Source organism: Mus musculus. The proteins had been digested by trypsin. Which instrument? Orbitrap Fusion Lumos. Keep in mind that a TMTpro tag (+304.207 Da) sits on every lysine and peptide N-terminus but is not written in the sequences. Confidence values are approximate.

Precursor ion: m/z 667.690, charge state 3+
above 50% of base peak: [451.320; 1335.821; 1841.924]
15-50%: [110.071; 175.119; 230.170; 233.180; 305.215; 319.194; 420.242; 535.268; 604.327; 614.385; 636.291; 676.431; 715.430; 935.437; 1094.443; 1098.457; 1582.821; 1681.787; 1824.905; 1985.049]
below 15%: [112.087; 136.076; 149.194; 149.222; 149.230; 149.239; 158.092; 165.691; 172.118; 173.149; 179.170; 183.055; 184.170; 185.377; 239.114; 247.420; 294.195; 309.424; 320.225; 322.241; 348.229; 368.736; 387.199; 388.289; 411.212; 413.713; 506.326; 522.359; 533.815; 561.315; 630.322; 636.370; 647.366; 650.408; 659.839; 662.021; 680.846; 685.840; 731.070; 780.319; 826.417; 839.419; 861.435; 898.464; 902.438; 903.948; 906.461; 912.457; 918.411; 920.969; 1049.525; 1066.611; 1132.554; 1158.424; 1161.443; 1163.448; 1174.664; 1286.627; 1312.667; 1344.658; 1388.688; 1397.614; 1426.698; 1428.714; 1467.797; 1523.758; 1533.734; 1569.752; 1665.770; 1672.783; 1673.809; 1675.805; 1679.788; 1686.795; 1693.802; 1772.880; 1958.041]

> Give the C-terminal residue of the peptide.
K = lysine.

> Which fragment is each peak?
* 451.32 = y1 +K
* 614.39 = y2 +Y
* 715.43 = y3 +T
* 1066.61 = y6 +ITH
* 533.82 = y6(2+)
* 420.24 = b1 +D
* 535.27 = b2 +D
* 935.44 = b5 +RED
* 1286.63 = b8 +ITH
* 918.41 = b5-17
* 110.07 = immonium H
* 112.09 = immonium R-17
* 136.08 = immonium Y
* 305.22 = whole tag

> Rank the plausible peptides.
- DDREDITHTYK, firm, 98%

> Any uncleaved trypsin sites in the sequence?
1 missed, following R3.

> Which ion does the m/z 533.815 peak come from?
The ion y6(2+) gives the peak at m/z 533.815; it corresponds to the last 6 residues (ITHTYK), charge 2+.